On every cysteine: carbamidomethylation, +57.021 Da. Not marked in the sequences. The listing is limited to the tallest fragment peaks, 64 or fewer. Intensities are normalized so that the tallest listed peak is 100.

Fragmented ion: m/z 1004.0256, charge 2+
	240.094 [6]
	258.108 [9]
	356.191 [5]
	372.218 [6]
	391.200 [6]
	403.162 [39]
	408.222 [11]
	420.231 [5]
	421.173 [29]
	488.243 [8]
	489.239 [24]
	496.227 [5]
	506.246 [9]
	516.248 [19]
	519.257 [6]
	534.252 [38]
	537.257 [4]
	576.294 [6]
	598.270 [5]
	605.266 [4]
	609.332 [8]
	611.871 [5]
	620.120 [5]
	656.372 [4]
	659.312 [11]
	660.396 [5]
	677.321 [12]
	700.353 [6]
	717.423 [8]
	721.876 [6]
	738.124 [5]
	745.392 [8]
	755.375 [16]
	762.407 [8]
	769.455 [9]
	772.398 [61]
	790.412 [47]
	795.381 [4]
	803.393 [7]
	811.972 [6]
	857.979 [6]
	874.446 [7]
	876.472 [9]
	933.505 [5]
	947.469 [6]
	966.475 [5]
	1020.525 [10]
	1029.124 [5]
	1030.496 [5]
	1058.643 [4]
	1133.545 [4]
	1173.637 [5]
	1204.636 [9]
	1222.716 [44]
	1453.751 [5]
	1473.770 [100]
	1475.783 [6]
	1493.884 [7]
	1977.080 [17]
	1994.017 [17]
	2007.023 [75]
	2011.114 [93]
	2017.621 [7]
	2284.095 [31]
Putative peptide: EQYIPTAAISTN[+0.9840]GAELLSK
Est. probability: 80%
Other possibilities: anything else - 20%
Neutral mass: 2006.037 Da
Marked peaks: 240.094 = b2-18, 258.108 = b2, 403.162 = b3-18, 421.173 = b3, 516.248 = b4-18, 534.252 = b4, 660.396 = y6, 717.423 = y7, 803.393 = b7, 874.446 = b8, 933.505 = y9, 1020.525 = y10, 1204.636 = y12, 1473.770 = y15, 2007.023 = precursor

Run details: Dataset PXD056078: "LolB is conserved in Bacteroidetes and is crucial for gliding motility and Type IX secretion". Sample organism: Flavobacterium johnsoniae. Enzyme used for proteolysis: trypsin. Instrument for these spectra: timsTOF Pro.